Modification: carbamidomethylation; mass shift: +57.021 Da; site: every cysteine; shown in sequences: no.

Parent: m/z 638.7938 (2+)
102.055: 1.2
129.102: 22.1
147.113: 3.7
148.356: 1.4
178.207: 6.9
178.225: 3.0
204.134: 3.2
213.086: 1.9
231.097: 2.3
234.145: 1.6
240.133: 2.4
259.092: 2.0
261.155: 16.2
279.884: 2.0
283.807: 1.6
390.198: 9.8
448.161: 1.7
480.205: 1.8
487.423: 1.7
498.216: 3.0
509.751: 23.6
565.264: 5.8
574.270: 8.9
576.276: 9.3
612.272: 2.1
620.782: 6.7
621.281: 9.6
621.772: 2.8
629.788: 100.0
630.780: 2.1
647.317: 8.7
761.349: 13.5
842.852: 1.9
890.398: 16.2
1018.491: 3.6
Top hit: EEKENAWEGGK
Confidence in the match: 0.90
Modified residues: none; Share of listed intensity explained: 83%
Fragment assignments:
102.055: 1.2 <a1>
129.102: 22.1 <y1-H2O>
147.113: 3.7 <y1>
148.356: 1.4 <n/a>
178.207: 6.9 <n/a>
178.225: 3.0 <n/a>
204.134: 3.2 <y2>
213.086: 1.9 <n/a>
231.097: 2.3 <a2>
234.145: 1.6 <n/a>
240.133: 2.4 <n/a>
259.092: 2.0 <b2>
261.155: 16.2 <y3>
279.884: 2.0 <n/a>
283.807: 1.6 <n/a>
390.198: 9.8 <y4>
448.161: 1.7 <n/a>
480.205: 1.8 <n/a>
487.423: 1.7 <n/a>
498.216: 3.0 <b4-H2O>
509.751: 23.6 <y9++>
565.264: 5.8 <y10-H2O++>
574.270: 8.9 <y10++>
576.276: 9.3 <y5>
612.272: 2.1 <n/a>
620.782: 6.7 <n/a>
621.281: 9.6 <n/a>
621.772: 2.8 <n/a>
629.788: 100.0 <p-H2O++>
630.780: 2.1 <n/a>
647.317: 8.7 <y6>
761.349: 13.5 <y7>
842.852: 1.9 <n/a>
890.398: 16.2 <y8>
1018.491: 3.6 <y9>

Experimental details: Sample conditions: run type: standard; material: synthetic tryptic peptide pool. Fragment spectra were generated by HCD and measured on Orbitrap Fusion ETD. Sample: chemically synthesised peptides.